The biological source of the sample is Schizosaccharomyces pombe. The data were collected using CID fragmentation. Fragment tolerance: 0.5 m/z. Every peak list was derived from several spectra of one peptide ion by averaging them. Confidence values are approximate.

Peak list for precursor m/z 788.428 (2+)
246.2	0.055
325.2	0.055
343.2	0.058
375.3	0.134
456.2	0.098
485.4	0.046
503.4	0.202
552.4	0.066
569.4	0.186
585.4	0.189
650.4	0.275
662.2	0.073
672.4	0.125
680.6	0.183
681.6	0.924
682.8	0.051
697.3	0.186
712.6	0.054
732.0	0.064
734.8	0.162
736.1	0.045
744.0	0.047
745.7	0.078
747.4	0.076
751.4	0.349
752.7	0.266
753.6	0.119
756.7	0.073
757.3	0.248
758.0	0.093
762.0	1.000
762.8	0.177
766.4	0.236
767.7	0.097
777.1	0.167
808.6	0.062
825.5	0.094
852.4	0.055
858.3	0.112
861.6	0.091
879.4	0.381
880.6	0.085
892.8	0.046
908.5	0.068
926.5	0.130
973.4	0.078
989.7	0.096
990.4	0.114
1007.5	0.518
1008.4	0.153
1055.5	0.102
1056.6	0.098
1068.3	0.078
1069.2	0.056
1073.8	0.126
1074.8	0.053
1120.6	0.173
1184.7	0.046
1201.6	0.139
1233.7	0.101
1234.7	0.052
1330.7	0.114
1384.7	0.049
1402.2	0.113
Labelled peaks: {"246.2": "y2", "375.3": "y3", "503.4": "y4", "650.4": "y5", "751.4": "y6", "879.4": "y7", "1007.5": "y8", "1120.6": "y9", "1233.7": "y10", "681.6": "y11(2+)", "732.0": "y12(2+)", "343.2": "b3", "456.2": "b4", "569.4": "b5", "697.3": "b6", "825.5": "b7", "926.5": "b8", "1073.8": "b9", "1201.6": "b10", "1330.7": "b11", "485.4": "y4-H2O", "990.4": "y8-NH3", "325.2": "b3-H2O", "552.4": "b5-NH3", "808.6": "b7-NH3", "908.5": "b8-H2O", "1055.5": "b9-H2O", "1184.7": "b10-NH3", "1384.7": "b12-NH3", "880.6": "y7 M+1", "1008.4": "y8 M+1", "1074.8": "b9 M+1", "1234.7": "y10 M+1"}
Proposed peptide: ITQLLQQTFQEAR - high
PTMs: none
Formula: C69H114N20O22
Calculated mass: 1574.8417 Da
Cleavages seen: 11 of 12
Species: Schizosaccharomyces pombe
Residues whose order the peaks leave open: A12-R13